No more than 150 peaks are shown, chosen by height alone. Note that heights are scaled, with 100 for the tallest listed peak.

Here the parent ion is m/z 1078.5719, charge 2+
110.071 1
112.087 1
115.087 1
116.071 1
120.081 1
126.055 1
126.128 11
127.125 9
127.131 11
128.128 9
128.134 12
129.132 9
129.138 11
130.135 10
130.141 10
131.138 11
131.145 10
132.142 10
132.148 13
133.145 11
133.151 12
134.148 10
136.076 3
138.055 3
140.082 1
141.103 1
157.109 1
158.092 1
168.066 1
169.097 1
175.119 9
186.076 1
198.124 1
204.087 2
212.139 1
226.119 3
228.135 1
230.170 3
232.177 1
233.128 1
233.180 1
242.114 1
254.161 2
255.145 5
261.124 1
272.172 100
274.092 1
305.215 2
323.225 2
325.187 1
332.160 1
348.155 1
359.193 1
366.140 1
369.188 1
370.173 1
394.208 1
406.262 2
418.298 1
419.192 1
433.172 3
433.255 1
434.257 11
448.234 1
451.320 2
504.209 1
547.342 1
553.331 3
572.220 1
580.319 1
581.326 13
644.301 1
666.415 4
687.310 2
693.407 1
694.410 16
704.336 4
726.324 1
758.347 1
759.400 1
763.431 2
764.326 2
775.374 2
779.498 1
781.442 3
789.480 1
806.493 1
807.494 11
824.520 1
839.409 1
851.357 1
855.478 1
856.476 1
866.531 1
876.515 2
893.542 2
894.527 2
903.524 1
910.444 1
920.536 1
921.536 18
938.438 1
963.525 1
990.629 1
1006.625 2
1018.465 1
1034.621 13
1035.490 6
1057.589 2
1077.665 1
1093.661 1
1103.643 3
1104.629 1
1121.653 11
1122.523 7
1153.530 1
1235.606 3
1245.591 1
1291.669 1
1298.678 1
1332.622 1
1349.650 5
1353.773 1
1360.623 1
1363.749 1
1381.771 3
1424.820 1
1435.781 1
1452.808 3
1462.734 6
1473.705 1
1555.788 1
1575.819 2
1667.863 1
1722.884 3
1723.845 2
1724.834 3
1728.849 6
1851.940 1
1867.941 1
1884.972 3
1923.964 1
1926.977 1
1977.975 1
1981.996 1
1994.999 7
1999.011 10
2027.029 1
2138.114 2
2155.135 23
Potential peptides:
1) (+304.21)-EFILNISPYAPYGDPR: high
Elemental formula: C95[13C]7H151N21[15N]2O28
Calculated monoisotopic mass: 2155.1274 Da
Precursor error: +0.8 ppm
Share of listed intensity explained: 80%
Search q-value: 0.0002
Measured neutral mass: 2155.129 Da
Residues the ladder does not order: P11-D14
Peak identities: 272.172 (y2); 921.536 (b5); 694.410 (b3); 132.148 (reporter); 1034.621 (b6); 581.326 (b2); 133.151 (reporter); 128.134 (reporter); 807.494 (b4); 1121.653 (b7); 131.138 (reporter); 133.145 (reporter); 434.257 (b1); 127.131 (reporter); 129.138 (reporter); 126.128 (reporter); 131.145 (reporter); 130.135 (reporter); 134.148 (reporter); 130.141 (reporter); 132.142 (reporter); 129.132 (reporter); 128.128 (reporter); 175.119 (y1); 127.125 (reporter); 1122.523 (y10); 1035.490 (y9); 1462.734 (y13); 1349.650 (y12); 255.145 (y2-NH3); 666.415 (a3); 704.336 (y6); 433.172 (PYGD internal); 1884.972 (b14); 136.076 (imm(Y)); 1452.808 (b10); 1235.606 (y11); 1103.643 (b7-H2O); 1381.771 (b9); 1722.884 (y15); 553.331 (a2); 1006.625 (a6); 893.542 (a5); 305.215 (whole tag); 406.262 (a1); 1575.819 (y14); 254.161 (y2-H2O); 775.374 (y7); 687.310 (y6-NH3); 120.081 (imm(F)); 779.498 (a4); 1104.629 (b7-NH3); 261.124 (PY internal); 233.128 (PY-CO internal); 112.087 (imm(R-NH3)); 158.092 (y1-NH3); 1093.661 (a7); 332.160 (PYA internal); 157.109 (y1-H2O); 1363.749 (b9-H2O); 228.135 (LN internal); 169.097 (AP internal); 1353.773 (a9); 370.173 (y3-NH3); 1424.820 (a10); 419.192 (SPYA internal); 1867.941 (b14-NH3); 1018.465 (y9-NH3); 141.103 (AP-CO internal); 1435.781 (b10-NH3); 1332.622 (y12-NH3); 369.188 (y3-H2O); 938.438 (y8); 348.155 (SPY internal); 789.480 (b4-H2O); 903.524 (b5-H2O); 758.347 (y7-NH3)

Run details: This sample is of Rattus norvegicus origin. The sample: material: hippocampus; time: young adult (8 weeks old at start); tmt mix: ethanol gavage and water gavage rats; fraction: 10. Protease used: trypsin. MS instrument: Q Exactive HF.